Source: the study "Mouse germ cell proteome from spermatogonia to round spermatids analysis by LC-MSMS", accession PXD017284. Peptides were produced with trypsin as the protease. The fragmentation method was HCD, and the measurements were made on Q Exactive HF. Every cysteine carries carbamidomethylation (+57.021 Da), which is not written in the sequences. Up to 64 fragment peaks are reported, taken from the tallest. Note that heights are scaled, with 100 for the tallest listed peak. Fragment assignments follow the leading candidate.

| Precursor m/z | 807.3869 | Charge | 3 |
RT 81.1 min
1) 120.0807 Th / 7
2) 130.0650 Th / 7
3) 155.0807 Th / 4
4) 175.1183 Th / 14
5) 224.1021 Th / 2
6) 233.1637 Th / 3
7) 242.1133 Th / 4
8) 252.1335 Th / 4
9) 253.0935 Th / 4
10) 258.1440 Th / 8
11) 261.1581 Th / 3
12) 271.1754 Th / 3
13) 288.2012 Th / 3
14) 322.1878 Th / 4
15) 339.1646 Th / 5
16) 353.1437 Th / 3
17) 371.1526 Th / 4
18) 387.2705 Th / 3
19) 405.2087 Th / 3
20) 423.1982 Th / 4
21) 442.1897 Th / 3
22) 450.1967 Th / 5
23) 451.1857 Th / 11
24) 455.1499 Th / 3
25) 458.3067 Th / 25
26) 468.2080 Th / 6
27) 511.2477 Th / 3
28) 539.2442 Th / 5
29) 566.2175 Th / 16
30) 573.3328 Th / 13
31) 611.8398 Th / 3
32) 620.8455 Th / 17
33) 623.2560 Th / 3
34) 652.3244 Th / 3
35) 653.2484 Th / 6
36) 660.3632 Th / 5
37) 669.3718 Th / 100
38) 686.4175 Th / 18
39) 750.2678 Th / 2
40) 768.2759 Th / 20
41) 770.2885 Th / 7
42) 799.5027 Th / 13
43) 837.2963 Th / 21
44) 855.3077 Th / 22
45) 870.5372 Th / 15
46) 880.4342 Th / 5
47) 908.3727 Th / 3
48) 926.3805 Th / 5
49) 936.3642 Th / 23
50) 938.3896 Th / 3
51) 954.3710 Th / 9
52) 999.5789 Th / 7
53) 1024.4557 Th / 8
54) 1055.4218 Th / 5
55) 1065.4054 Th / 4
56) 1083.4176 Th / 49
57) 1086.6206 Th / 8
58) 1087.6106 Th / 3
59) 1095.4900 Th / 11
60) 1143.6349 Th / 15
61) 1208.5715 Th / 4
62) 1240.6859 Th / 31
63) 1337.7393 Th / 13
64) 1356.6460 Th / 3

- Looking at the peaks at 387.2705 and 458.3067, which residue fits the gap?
  It works out to 71.0362, which fits alanine (A) (residue mass 71.0371).

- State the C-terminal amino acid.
  Arginine, symbol R.

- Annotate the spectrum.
  155.0807 = internal PG, 175.1183 = y1, 224.1021 = internal PGS-H2O, 242.1133 = internal PGS, 252.1335 = internal PPG, 253.0935 = internal HD, 271.1754 = y2-NH3, 288.2012 = y2, 339.1646 = internal PPGS, 371.1526 = internal PGSE, 387.2705 = y3, 442.1897 = internal PGSEA, 455.1499 = internal HDSD, 458.3067 = y4, 468.2080 = internal PPGSE, 539.2442 = internal PPGSEA, 566.2175 = b5, 573.3328 = y5, 611.8398 = y12-H2O^2, 620.8455 = y12^2, 653.2484 = b6, 660.3632 = y13-H2O^2, 669.3718 = y13^2, 686.4175 = y6, 750.2678 = b7-H2O, 768.2759 = b7, 799.5027 = y7, 837.2963 = b8-H2O, 855.3077 = b8, 870.5372 = y8, 926.3805 = a9, 936.3642 = b9-H2O, 954.3710 = b9, 999.5789 = y9, 1055.4218 = a10, 1065.4054 = b10-H2O, 1083.4176 = b10, 1086.6206 = y10, 1143.6349 = y11, 1240.6859 = y12, 1337.7393 = y13

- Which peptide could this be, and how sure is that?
  * [+42.0106]-AAEHDSDSVEPPGSEALLDAVLR, confident
Probable co-eluting peptide: SGIFLASELEDFER (2+), giving 258.1440 = b3, 405.2087 = b4, 1024.4557 = y8, 1095.4900 = y9, 1208.5715 = y10